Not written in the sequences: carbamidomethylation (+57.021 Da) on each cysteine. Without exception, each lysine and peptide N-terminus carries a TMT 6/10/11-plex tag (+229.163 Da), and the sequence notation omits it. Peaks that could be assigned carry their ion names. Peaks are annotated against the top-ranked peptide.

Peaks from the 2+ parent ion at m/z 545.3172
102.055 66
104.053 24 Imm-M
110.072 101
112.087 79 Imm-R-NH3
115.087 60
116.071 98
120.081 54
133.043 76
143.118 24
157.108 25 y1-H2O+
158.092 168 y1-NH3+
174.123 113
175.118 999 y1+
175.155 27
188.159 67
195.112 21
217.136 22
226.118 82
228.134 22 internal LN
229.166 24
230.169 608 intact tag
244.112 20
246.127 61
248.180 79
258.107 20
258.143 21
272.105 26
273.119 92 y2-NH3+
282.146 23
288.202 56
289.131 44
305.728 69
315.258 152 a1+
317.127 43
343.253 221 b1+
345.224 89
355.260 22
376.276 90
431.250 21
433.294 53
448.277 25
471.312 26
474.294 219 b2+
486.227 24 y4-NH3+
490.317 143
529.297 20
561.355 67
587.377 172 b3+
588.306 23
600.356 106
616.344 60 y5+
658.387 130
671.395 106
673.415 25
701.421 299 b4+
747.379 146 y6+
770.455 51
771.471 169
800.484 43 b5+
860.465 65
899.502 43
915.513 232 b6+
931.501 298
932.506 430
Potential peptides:
- IMLNVDR - confident
PTMs: only the fixed ones | Molecular formula: C44[13C]4H85N12[15N]O13S | Monoisotopic mass: 1088.6215 Da | Precursor error: -1.5 ppm | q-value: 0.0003 | Precursor neutral mass: 1088.620 Da | Order not shown by the fragments: none

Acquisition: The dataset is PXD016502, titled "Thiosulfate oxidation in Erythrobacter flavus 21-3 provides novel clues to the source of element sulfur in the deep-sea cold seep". The specimen is from Qipengyuania flava. Sample conditions: strain: 21-3; genome: CP032228; material: cells; genotype: wild type; medium: 2216E marine broth in artificial seawater. Peptides were produced with trypsin as the protease. Mass spectrometer: Q Exactive Plus. Fragmentation method: HCD.